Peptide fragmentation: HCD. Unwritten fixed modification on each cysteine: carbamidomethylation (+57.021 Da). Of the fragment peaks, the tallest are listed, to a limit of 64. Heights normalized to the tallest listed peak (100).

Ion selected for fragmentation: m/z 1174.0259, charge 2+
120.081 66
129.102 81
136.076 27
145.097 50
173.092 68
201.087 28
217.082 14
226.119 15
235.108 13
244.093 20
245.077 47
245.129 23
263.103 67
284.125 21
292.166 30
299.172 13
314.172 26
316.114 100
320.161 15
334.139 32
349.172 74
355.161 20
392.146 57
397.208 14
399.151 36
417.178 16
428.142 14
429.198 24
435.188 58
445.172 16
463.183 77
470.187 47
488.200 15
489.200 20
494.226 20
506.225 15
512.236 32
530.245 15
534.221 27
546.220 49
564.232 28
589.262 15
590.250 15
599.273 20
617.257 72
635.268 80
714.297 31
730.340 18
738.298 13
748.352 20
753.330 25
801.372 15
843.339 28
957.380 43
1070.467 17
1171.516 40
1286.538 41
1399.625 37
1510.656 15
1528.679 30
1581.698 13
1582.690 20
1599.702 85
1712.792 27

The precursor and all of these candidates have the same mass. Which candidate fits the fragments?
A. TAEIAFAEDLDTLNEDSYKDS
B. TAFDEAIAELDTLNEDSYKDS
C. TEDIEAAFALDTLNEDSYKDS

B = TAFDEAIAELDTLNEDSYKDS.

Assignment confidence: 99%
Interpreted peaks:
y3 +KDS: 349.172
y4 +Y: 512.236
y5 +S: 599.273
y6 +D: 714.297
y7 +E: 843.339
y8 +N: 957.380
y9 +L: 1070.467
y10 +T: 1171.516
y11 +D: 1286.538
y12 +L: 1399.625
y13 +E: 1528.679
y14 +A: 1599.702
y15 +I: 1712.792
b2 +TA: 173.092
b3 +F: 320.161
b4 +D: 435.188
b5 +E: 564.232
b6 +A: 635.268
b7 +I: 748.352
y4-H2O: 494.226
y13-H2O: 1510.656
y14-H2O: 1581.698
y14-NH3: 1582.690
b4-H2O: 417.178
b5-H2O: 546.220
b6-H2O: 617.257
b7-H2O: 730.340
b8-H2O: 801.372
a2: 145.097
a3: 292.166
int. EA: 201.087
int. DT: 217.082
int. FD-CO: 235.108
int. NE: 244.093
int. DE: 245.077
int. FD: 263.103
int. EAI: 314.172
int. DEA: 316.114
int. AFD: 334.139
int. FDE: 392.146
int. DEAI: 429.198
int. AFDE: 463.183
imm(F): 120.081
imm(Y): 136.076